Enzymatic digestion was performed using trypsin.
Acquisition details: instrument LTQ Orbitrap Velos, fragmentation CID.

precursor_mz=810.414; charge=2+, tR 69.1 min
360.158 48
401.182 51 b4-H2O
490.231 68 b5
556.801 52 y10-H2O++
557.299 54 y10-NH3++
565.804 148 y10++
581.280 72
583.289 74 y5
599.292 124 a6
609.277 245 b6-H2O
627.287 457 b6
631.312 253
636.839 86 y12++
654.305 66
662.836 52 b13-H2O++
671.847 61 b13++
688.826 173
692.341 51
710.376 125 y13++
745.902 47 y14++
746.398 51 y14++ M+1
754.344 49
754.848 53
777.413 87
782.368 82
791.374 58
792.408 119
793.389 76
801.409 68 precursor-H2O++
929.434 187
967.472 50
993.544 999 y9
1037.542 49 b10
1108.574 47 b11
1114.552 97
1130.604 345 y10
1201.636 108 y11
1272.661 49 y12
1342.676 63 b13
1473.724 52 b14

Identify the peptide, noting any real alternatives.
{"EAFAAHPTLVAYAMK": "99%"}

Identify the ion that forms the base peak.
Peak at m/z 993.544, assigned y9: the last 9 residues (PTLVAYAMK), charge 1+.